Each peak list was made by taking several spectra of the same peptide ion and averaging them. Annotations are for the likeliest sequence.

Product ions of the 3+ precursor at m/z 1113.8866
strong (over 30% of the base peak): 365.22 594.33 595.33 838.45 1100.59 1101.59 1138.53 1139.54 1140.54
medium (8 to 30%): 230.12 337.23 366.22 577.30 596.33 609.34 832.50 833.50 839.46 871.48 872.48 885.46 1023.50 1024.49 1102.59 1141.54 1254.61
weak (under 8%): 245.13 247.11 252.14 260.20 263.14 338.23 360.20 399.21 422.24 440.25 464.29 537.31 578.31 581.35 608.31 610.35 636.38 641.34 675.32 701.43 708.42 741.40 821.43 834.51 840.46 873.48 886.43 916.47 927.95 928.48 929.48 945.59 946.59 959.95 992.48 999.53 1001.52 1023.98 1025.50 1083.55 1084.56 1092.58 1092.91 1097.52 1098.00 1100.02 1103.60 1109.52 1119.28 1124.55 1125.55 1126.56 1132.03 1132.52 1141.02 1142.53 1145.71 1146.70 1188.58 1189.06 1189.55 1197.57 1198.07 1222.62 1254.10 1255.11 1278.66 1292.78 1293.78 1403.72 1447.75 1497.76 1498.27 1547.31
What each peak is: 260.20 (y2); 1146.70 (y10); 1293.78 (y11); 1278.66 (y22++); 1403.72 (y24++); 1497.76 (y26++); 1547.31 (y27++); 247.11 (b2); 1023.98 (b18++); 1097.52 (b19++); 1141.02 (b20++); 1197.57 (b21++); 1254.10 (b22++); 230.12 (b2-NH3)
Peptide call: VM(+15.99)VTSHLGRPTEGEYN(+0.98)EEFSLLPVVN(+0.98)YLK [90%]
Modified residues: oxidation on M2, deamidation on N16 and deamidation on N26
Elemental formula: C150H231N35O49S
Cleavages seen: 10 of 28
Source protein: Phosphoglycerate kinase (pgk, P0A799)
Taxon: Escherichia coli
Residues the ladder does not order: V1-M2, T4-S5, H6-L7, G8-E18, P23-Y27, L28-K29

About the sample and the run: This one is from Escherichia coli. MS/MS fragmentation: HCD. Fragments were measured at unit resolution, so match them within 0.5 m/z.